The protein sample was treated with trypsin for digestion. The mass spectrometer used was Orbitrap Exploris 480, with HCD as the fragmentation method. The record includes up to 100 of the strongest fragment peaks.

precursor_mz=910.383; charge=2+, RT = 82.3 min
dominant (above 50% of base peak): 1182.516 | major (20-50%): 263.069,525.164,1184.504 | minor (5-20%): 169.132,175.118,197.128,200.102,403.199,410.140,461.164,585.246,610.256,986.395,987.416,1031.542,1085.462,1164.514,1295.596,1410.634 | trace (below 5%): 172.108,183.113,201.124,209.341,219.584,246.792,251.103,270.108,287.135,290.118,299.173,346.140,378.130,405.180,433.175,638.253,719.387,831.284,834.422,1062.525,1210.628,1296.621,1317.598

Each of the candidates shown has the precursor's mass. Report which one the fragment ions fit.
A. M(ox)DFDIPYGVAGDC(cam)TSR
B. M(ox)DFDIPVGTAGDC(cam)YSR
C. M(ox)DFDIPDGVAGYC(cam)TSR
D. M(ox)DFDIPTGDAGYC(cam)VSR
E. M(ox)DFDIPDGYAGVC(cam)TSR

Result: B, M(ox)DFDIPVGTAGDC(cam)YSR. Matched fragment ions of the b and y series: 9 for A, 11 for B, 9 for C, 9 for D and 9 for E.

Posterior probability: 99%
Peaks accounted for: 1182.52 y11, 525.16 b4, 263.07 b2, 986.40 y9, 585.25 y4, 410.14 b3, 461.16 b4-CH4SO, 1410.63 y13, 1164.51 y11-H2O, 175.12 y1, 169.13 internal-PV-CO, 1085.46 y10, 610.26 a5, 197.13 internal-PV, 1295.60 y12, 287.14 internal-GTAG, 638.25 b5, 346.14 b3-CH4SO, 251.10 internal-YS, 378.13 internal-DFD